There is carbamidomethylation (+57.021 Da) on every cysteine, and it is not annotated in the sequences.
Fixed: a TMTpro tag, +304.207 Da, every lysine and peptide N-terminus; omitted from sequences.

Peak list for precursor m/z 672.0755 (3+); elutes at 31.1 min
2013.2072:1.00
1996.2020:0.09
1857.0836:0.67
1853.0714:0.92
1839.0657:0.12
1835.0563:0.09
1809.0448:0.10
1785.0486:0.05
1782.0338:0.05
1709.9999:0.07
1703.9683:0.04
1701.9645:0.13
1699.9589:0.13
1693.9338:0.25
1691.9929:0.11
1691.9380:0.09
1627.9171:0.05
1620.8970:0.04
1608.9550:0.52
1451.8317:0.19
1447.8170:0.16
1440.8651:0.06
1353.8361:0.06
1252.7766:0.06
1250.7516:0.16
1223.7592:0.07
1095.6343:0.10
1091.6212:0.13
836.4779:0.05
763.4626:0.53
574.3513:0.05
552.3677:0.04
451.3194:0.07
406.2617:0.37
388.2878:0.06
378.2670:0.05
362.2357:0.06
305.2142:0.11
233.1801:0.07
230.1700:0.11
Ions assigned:
- y1 +K, 451.3194
- y2 +T, 552.3677
- y4 +PN, 763.4626
- y6 +GK, 1252.7766
- y7 +T, 1353.8361
- y8 +S, 1440.8651
- y10 +PA, 1608.9550
- b1 +T, 406.2617
- b3 +PA, 574.3513
- a1, 378.2670
- cleaved tag, 305.2142
Suggested sequence: TPASTGKPNTK
Posterior probability: 0.99
PTMs: only the fixed ones
Mass error: +0.3 ppm
Matched intensity: 27%
Backbone bonds with an ion: 7 of 10
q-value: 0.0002
Source protein: DNA topoisomerase 2 (Top2b, A0A8I5Y7L4)
Residues: 1305-1315
Species: Rattus norvegicus
Precursor neutral mass: 2013.205 Da
Residues the ladder does not order: P2-A3, G6-K7, P8-N9

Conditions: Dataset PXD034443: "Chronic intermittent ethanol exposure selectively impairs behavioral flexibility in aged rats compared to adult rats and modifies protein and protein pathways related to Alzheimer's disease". The sample derives from Rattus norvegicus. Sample details: material: hippocampus; time: aged (70 weeks old at start); tmt mix: ethanol gavage and water gavage rats; fraction: 14. Enzyme used for proteolysis: trypsin. The mass spectrometer was Q Exactive HF.